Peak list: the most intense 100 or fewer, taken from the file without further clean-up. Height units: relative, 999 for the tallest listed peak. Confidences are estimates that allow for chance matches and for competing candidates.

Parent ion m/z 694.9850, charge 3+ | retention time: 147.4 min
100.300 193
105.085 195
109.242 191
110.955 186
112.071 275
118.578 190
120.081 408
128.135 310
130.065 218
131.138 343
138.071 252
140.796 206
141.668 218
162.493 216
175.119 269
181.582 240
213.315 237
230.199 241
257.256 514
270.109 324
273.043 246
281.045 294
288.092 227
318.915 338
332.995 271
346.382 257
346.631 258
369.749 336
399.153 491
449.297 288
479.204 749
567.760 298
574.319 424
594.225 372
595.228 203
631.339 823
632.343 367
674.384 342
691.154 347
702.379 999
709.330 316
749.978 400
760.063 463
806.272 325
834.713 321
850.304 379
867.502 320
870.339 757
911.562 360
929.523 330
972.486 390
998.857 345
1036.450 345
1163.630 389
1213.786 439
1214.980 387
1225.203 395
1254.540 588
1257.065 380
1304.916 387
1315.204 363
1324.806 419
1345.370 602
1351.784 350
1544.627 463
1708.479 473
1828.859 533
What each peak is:
y1 +R	175.12
y4 +GSC[Carbamidomethyl]	479.20
y5 +D	594.23
y7 +FE	870.34
b3 +[TMT6plex]-GTW	574.32
b4 +G	631.34
b5 +A	702.38
a5	674.38
int. PGD	270.11
int. PGDE	399.15
immonium F	120.08
reporter	128.14
reporter	131.14
y5 isotope	595.23
b4 isotope	632.34
Top hit: [TMT6plex]-GTWGAPGDELFEDGSC[Carbamidomethyl]R (good, 90%)
Mass error: +0.8 ppm | Intensity explained: 29% | Cleavages seen: 7 of 16 | Precursor neutral mass: 2081.933 Da | Residues the ladder does not order: G1-W3, P6-L10, F11-E12, G14-C16

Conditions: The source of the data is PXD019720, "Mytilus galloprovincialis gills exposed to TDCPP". Source organism: Mytilus galloprovincialis. The proteins were cleaved with trypsin. What were the spectra measured on? LTQ Orbitrap Elite.